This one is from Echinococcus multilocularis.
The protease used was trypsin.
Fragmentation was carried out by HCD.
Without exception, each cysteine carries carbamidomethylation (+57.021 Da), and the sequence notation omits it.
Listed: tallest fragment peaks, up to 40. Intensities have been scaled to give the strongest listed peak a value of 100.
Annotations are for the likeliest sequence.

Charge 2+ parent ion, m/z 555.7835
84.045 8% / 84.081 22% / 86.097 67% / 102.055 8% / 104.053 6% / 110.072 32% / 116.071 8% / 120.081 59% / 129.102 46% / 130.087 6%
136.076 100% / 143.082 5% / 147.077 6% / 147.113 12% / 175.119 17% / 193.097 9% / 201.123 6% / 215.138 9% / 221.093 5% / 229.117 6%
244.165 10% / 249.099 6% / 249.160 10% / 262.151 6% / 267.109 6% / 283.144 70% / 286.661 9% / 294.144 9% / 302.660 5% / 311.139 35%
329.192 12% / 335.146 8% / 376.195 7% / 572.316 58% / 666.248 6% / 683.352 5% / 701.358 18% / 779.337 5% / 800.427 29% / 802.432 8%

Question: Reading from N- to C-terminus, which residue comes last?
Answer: R, arginine.

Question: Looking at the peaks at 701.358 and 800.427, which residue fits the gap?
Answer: Taking the difference yields 99.069, in agreement with valine (V), residue mass 99.068.

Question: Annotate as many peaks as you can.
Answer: 84.045: imm(E-H2O), 102.055: imm(E), 120.081: imm(F), 136.076: imm(Y), 175.119: y1, 201.123: int VE-CO, 229.117: int VE, 283.144: a2, 286.661: y6++, 311.139: b2, 376.195: y4, 572.316: y6, 683.352: y7-H2O, 701.358: y7, 800.427: y8

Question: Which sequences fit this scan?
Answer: FYVEPVGSGR (0.99)

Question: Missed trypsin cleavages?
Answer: No missed sites.

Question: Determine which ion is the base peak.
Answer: The annotation at m/z 136.076 is imm(Y), which stands for the immonium ion of tyrosine.